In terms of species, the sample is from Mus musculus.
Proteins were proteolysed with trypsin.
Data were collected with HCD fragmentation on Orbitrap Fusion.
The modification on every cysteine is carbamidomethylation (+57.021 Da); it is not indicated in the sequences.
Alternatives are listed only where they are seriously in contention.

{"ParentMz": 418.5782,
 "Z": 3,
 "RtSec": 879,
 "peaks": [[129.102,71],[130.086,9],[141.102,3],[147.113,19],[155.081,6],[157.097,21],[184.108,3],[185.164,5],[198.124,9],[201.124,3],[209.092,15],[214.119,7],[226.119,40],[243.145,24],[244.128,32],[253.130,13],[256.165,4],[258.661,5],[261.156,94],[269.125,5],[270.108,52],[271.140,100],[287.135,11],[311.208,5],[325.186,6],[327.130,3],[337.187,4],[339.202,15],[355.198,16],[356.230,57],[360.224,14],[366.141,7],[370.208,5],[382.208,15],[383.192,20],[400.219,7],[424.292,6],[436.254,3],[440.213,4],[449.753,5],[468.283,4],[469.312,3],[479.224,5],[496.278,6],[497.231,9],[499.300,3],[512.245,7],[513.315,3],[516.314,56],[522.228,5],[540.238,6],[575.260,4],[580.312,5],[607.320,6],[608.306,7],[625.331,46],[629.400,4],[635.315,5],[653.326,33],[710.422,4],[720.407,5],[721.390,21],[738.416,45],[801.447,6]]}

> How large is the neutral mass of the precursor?
The value is 1252.713 Da, the product of (m/z − 1.00728) and 3.

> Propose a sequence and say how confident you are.
- LK(+114.04)PGDLVGVNK | 0.99

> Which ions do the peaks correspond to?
{"y1+": 147.113, "y2+": 261.156, "y3+": 360.224, "y5+": 516.314, "y5++": 258.661, "y6+": 629.400, "y8+": 801.447, "y9++": 449.753, "b2+": 356.230, "b5+": 625.331, "b6+": 738.416, "y1-H2O+": 129.102, "y1-NH3+": 130.086, "y2-H2O+": 243.145, "y2-NH3+": 244.128, "y4-NH3+": 400.219, "b2-NH3+": 339.202, "b3-NH3+": 436.254, "b5-H2O+": 607.320, "b5-NH3+": 608.306, "b6-H2O+": 720.407, "b6-NH3+": 721.390, "a6+": 710.422, "int PG": 155.081, "int VG": 157.097, "int VN": 214.119, "int VGV": 256.165, "int PGD": 270.108, "int GVN": 271.140, "int VGVN": 370.208, "int PGDL": 383.192, "int K(+114.04)PGD": 512.245}

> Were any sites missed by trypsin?
No, none.

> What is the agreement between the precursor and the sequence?
Referenced to the computed m/z of 418.5786, the error is -0.9 ppm.

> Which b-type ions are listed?
b2, b5 and b6.

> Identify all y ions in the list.
y1, y2, y3, y5, y6, y8 and y9.